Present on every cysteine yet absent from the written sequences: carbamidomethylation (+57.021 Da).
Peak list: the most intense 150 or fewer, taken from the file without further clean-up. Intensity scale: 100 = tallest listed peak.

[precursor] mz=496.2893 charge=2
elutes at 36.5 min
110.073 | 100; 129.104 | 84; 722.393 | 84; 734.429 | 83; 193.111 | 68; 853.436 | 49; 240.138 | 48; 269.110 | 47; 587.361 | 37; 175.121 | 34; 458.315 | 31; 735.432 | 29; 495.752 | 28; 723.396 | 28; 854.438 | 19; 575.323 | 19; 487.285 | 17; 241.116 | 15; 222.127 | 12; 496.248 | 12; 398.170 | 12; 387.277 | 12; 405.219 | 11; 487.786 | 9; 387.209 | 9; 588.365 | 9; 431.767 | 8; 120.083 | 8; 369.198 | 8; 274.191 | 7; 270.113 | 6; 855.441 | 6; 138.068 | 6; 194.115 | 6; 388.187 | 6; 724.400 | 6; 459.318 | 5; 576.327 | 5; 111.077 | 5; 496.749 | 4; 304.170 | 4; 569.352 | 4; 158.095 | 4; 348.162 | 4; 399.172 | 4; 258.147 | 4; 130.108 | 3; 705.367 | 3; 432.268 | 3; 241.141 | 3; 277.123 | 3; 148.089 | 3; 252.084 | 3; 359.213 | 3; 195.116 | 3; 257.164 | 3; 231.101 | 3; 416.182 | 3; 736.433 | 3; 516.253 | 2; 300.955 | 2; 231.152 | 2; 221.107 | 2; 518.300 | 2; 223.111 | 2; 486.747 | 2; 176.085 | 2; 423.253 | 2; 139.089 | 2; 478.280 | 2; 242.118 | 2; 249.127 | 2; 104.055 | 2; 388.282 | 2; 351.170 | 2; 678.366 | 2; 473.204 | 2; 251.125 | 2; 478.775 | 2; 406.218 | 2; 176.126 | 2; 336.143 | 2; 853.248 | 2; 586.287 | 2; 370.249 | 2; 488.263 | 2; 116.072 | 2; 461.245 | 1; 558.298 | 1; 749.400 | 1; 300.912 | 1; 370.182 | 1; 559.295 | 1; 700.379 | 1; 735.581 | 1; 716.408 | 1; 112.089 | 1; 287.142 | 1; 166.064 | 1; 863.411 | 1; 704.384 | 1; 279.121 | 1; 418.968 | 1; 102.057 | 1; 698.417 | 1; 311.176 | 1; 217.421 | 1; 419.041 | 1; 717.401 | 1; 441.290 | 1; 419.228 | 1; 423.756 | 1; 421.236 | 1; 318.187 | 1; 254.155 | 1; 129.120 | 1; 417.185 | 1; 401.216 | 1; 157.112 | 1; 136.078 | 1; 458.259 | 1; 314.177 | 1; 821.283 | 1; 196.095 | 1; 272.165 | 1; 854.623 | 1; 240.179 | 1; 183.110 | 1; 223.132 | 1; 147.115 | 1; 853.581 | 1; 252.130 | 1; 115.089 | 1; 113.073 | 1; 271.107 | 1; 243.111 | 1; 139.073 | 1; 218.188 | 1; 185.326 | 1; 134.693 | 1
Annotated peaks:
* 102.057 = a1
* 112.089 = R-NH3 immonium
* 120.083 = F immonium
* 157.112 = y1-H2O
* 158.095 = y1-NH3
* 175.121 = y1
* 176.126 = y1 13C
* 240.138 = b2-H2O
* 241.141 = b2-H2O 13C
* 257.164 = y2-NH3
* 258.147 = b2
* 274.191 = y2
* 314.177 = internal EAL
* 348.162 = internal FEA
* 370.249 = y3-NH3
* 387.209 = b3-H2O
* 387.277 = y3
* 388.282 = y3 13C
* 405.219 = b3
* 406.218 = b3 13C
* 423.253 = y7-NH3^2
* 423.756 = y7-NH3^2 13C
* 431.767 = y7^2
* 432.268 = y7^2 13C
* 441.290 = y4-NH3
* 458.315 = y4
* 459.318 = y4 13C
* 461.245 = internal FEAL
* 487.285 = precursor-H2O^2
* 487.786 = precursor-H2O^2 13C
* 516.253 = b4-H2O
* 569.352 = y5-H2O
* 587.361 = y5
* 588.365 = y5 13C
* 700.379 = b6-H2O
* 717.401 = y6-NH3
* 734.429 = y6
* 735.432 = y6 13C
* 736.433 = y6 13C2
Peptide call: EKFEALVR
Probability: 99%
Modified residues: none | Mass error: +14.3 ppm | Explained intensity: 35% | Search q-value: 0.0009 | Protein match: DEAD-box ATP-dependent RNA helicase CshA (cshA, A0A2X0QDV6) | Residues: 226-233 | Taxon: Brochothrix thermosphacta | Measured neutral mass: 990.564 Da
Apparently also in the isolation window: HMFGITER [z=2] - b2 269.110, b3 416.182, b4 473.204, y4 518.300, y5 575.323, b5 586.287, y6 722.393, y7 853.436

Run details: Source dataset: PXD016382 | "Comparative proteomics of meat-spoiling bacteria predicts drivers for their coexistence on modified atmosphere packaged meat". The sample: material: bacterial cells; medium: meat simulation medium; time: exponential growth phase. Proteolysis: trypsin. Note that the data were acquired on Q Exactive HF-X with HCD fragmentation.